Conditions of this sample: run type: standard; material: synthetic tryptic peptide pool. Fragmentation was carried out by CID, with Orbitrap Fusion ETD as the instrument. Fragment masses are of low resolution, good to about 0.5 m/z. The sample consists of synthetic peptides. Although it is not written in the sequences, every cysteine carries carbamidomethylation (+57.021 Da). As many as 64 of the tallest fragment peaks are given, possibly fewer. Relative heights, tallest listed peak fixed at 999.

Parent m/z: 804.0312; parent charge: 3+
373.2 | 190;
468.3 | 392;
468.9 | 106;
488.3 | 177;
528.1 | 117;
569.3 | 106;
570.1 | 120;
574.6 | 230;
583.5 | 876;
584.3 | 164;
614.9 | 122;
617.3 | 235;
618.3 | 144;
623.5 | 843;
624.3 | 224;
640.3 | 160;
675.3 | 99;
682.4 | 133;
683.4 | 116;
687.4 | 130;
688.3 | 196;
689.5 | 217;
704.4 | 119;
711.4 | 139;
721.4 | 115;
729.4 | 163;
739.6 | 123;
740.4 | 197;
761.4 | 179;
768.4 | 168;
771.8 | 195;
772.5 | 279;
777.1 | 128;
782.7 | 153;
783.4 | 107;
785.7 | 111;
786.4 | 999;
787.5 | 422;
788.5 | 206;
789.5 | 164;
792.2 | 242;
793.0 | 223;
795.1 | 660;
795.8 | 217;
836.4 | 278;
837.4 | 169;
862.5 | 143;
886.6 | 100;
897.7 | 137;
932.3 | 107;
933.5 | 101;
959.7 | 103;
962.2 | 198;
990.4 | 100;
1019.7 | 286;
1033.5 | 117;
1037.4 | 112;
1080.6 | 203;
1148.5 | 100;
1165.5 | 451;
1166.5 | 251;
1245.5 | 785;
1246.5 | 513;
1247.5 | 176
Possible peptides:
  ILEHM[Oxidation]PVSNQKPDTDEAEDPE (prob. 80%)
  none of these (prob. 20%)
Measured neutral mass: 2409.072 Da
Peak assignments: 583.5 [b10^2+], 623.5 [y11^2+], 1245.5 [y11], 795.1 [b14-18^2+], 1246.5 [y11 isotope], 1165.5 [b10], 836.4 [b7], 1166.5 [b10 isotope], 640.3 [b5], 1037.4 [b9], 959.7 [y17^2+]